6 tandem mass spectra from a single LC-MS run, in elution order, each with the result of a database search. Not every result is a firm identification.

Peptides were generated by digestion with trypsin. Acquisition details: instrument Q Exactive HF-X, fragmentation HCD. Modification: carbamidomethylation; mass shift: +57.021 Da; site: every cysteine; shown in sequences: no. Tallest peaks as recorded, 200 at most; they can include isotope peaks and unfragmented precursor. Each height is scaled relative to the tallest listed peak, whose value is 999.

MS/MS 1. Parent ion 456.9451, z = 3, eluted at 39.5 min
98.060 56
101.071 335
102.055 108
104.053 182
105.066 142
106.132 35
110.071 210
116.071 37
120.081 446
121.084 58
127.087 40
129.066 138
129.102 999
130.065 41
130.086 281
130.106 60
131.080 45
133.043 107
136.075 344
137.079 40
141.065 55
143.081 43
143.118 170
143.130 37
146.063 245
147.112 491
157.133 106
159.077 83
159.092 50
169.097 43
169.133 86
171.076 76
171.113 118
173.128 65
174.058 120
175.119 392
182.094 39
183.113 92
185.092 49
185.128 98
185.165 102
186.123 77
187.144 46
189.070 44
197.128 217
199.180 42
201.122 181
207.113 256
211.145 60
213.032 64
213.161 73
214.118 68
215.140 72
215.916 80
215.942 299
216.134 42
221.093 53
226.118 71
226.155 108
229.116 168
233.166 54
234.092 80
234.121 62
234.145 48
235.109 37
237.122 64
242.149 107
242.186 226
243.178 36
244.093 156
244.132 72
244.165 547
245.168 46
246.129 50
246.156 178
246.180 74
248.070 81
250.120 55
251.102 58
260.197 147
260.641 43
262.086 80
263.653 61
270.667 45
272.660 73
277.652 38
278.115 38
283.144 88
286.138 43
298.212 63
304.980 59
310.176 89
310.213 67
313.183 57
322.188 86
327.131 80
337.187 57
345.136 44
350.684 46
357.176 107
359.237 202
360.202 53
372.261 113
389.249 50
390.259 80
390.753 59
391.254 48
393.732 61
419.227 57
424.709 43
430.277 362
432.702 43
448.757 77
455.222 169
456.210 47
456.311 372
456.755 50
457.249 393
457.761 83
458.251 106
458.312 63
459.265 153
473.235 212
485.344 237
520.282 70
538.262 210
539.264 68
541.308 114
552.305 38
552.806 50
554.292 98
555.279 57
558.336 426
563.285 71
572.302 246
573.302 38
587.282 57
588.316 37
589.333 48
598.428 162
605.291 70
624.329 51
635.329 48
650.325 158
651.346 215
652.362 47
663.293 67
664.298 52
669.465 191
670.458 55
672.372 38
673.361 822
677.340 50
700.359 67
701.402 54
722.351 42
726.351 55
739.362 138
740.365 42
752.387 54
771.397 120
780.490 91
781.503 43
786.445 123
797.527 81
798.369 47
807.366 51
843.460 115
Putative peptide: KN(deam)QTVQAILKPK
P(correct): 80%
Next best: KNQ(deam)TVQAILKPK [15%]
Measured neutral mass: 1367.813 Da
Ion assignments for the first candidate: 101.071 (Q immonium), 129.102 (y1-H2O), 130.086 (y1-NH3), 130.106 (y1-H2O M+1), 147.112 (y1), 216.134 (a2), 226.118 (b2-H2O), 226.155 (y2-H2O), 237.122 (b4++), 243.178 (y4++), 244.132 (b2), 244.165 (y2), 245.168 (y2 M+1), 277.652 (b5-H2O++), 298.212 (internal AIL), 350.684 (b6++), 372.261 (y3), 390.753 (y7-NH3++), 391.254 (y7-NH3++ M+1), 455.222 (b4-H2O), 473.235 (b4), 485.344 (y4), 554.292 (b5-H2O), 555.279 (b5-NH3), 572.302 (b5), 573.302 (b5 M+1), 598.428 (y5), 669.465 (y6), 700.359 (b6), 771.397 (b7), 780.490 (y7-NH3), 797.527 (y7)

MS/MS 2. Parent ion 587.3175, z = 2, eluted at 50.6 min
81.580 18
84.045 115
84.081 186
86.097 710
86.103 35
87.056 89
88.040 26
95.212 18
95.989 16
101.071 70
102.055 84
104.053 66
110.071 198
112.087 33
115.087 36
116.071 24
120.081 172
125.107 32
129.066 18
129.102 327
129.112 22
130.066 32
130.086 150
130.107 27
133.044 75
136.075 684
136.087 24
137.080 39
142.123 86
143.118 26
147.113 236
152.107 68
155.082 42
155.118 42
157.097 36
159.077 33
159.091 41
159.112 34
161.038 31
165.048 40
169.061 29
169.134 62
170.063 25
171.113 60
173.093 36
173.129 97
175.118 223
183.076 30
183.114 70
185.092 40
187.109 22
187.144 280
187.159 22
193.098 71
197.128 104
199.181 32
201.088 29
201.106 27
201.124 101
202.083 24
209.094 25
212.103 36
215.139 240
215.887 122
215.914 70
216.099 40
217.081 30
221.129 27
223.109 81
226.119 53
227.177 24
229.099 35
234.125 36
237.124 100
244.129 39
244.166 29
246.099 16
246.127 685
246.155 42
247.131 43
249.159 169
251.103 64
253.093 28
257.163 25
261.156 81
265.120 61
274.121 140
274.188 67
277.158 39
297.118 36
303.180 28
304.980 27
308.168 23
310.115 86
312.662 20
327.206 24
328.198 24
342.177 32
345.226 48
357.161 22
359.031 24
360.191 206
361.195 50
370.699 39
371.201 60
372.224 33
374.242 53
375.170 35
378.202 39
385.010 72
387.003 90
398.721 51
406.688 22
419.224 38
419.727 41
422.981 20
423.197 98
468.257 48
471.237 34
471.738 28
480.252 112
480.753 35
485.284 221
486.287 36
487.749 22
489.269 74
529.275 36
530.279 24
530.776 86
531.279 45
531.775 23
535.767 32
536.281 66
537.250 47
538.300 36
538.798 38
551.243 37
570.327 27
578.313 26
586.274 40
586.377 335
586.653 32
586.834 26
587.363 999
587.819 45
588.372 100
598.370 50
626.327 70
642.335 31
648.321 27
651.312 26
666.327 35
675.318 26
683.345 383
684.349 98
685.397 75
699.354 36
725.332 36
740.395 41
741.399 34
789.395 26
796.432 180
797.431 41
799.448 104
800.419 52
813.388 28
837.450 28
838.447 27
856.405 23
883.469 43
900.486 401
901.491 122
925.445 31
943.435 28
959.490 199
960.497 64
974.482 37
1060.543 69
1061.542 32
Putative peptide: LTYIGHDINK
P(correct): 99%
Calculated mass: 1172.6190 Da | Measured neutral mass: 1172.620 Da | Residues whose order the peaks leave open: none
Ion assignments: 84.081 (K-NH3 immonium), 86.097 (L/I immonium), 87.056 (N immonium), 88.040 (D immonium), 110.071 (H immonium), 129.102 (y1-H2O), 130.086 (y1-NH3), 136.075 (Y immonium), 137.080 (Y immonium M+1), 143.118 (internal IG-CO), 147.113 (y1), 171.113 (internal IG), 187.144 (a2), 197.128 (b2-H2O), 215.139 (b2), 237.124 (internal TY-CO), 244.129 (y2-NH3), 249.159 (internal YI-CO), 253.093 (internal HD), 261.156 (y2), 265.120 (internal TY), 277.158 (internal YI), 310.115 (internal GHD), 342.177 (y6++), 360.191 (b3-H2O), 361.195 (b3-H2O M+1), 374.242 (y3), 378.202 (b3), 398.721 (y7++), 423.197 (internal IGHD), 471.237 (internal YIGH), 480.252 (y8++), 480.753 (y8++ M+1), 489.269 (y4), 530.776 (y9++), 531.279 (y9++ M+1), 578.313 (prec-H2O++), 626.327 (y5), 666.327 (y6-NH3), 683.345 (y6), 684.349 (y6 M+1), 796.432 (y7), 797.431 (y7 M+1), 959.490 (y8), 960.497 (y8 M+1), 1060.543 (y9), 1061.542 (y9 M+1)

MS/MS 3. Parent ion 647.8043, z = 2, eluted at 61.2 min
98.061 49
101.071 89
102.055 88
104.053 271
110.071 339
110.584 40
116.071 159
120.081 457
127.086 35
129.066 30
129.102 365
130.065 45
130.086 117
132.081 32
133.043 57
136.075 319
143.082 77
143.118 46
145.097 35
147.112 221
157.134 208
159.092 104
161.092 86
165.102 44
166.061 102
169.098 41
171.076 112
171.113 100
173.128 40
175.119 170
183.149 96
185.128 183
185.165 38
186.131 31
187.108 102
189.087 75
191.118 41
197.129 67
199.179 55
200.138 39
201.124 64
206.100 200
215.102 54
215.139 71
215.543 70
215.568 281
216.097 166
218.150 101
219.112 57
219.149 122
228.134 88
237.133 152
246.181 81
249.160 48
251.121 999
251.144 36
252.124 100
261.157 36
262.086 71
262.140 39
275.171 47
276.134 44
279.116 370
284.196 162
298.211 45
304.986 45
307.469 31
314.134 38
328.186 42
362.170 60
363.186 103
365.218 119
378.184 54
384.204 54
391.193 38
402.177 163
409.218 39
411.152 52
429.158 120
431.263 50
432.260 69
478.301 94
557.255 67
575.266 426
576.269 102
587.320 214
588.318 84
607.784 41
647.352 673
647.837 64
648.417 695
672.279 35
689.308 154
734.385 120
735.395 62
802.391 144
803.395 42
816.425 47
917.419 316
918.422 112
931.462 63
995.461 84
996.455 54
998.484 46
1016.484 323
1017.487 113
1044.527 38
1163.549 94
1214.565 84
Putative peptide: no reliable match
Measured neutral mass: 1293.594 Da

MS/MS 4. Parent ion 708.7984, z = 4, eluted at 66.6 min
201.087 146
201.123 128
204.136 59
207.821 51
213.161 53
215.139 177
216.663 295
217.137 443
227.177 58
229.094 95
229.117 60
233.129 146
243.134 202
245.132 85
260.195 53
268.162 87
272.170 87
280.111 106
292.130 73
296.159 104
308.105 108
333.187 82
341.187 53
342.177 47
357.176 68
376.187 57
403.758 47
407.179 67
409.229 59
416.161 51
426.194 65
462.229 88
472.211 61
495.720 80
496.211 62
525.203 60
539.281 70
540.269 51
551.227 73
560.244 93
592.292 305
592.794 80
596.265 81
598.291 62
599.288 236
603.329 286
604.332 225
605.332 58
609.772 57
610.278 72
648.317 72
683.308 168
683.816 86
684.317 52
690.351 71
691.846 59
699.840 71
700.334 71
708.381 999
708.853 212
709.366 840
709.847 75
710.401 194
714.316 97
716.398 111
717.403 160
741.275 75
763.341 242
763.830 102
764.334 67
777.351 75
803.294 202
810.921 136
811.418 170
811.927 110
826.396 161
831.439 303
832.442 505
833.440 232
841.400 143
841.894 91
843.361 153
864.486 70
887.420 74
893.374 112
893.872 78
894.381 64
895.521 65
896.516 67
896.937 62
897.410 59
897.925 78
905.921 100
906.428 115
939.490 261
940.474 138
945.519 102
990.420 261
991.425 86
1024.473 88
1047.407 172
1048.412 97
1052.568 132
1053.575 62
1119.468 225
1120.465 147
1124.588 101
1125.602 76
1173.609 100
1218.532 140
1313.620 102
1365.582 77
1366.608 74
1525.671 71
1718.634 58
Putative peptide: unknown
Measured neutral mass: 2831.164 Da

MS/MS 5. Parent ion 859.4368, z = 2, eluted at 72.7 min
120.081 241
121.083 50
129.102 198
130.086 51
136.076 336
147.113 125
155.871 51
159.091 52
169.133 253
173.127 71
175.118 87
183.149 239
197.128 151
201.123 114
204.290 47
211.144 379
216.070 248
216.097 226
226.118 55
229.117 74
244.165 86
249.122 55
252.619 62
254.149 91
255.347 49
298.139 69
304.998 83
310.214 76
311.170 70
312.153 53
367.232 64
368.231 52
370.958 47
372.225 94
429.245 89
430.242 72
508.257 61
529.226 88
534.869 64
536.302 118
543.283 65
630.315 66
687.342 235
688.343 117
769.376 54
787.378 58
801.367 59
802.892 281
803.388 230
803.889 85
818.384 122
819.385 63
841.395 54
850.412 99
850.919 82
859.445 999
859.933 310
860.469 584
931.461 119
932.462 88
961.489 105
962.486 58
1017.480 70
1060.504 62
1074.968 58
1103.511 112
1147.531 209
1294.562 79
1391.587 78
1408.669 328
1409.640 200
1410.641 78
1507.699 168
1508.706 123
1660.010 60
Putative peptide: none found
Measured neutral mass: 1716.859 Da

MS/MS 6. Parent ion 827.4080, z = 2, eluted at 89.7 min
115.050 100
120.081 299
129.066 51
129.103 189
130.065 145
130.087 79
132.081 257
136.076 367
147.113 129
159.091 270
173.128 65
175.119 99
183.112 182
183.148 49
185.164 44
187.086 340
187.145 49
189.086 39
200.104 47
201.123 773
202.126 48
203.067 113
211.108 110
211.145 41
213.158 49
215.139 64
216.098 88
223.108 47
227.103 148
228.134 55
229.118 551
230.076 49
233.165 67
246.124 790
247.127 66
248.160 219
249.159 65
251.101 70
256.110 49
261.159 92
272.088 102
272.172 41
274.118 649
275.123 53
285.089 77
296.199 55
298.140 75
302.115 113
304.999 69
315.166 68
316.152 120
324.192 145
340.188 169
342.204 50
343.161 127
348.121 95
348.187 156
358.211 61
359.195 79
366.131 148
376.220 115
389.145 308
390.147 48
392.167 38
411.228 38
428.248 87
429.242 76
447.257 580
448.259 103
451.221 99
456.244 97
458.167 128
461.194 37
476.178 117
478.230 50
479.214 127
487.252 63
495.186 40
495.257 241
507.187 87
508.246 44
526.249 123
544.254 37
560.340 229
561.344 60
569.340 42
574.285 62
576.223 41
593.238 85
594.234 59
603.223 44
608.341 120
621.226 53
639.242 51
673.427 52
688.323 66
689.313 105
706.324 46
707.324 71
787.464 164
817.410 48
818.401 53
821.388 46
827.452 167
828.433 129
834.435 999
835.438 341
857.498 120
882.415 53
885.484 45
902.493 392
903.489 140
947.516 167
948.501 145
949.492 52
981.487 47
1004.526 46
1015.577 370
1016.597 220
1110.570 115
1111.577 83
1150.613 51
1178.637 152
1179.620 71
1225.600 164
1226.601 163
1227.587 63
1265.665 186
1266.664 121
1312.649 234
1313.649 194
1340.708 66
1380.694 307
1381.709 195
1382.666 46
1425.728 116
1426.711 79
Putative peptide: no peptide assigned
Measured neutral mass: 1652.801 Da